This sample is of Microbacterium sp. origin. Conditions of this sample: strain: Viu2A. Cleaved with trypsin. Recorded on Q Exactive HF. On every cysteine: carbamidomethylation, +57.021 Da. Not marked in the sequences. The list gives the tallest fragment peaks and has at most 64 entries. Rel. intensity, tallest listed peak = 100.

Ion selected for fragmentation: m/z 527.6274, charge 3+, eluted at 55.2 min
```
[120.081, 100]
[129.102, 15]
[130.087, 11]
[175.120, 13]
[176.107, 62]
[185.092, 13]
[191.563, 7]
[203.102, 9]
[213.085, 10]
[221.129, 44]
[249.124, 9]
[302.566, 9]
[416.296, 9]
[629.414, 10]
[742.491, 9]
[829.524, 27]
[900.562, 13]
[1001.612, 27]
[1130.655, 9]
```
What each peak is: F immonium 120.081, y1 175.120, int(TT-H2O) 185.092, int(TT) 203.102, a2 221.129, b2 249.124, y3 416.296, y5 629.414, y6 742.491, y7 829.524, y8 900.562, y9 1001.612, y10 1130.655
Best hit: FTTTETASLNVIKR
Match confidence: 0.99
Mods: none
Formula: C69H117N19O23
Theoretical neutral mass: 1579.8570 Da
Error: +2.1 ppm
Matched intensity: 72%
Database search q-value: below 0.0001
Protein match: Transcriptional regulator NrdR (nrdR, A0ACD4BAF9)
Position in protein: 38-51
Order taken from the database: F1-T2, N10-V11, I12-K13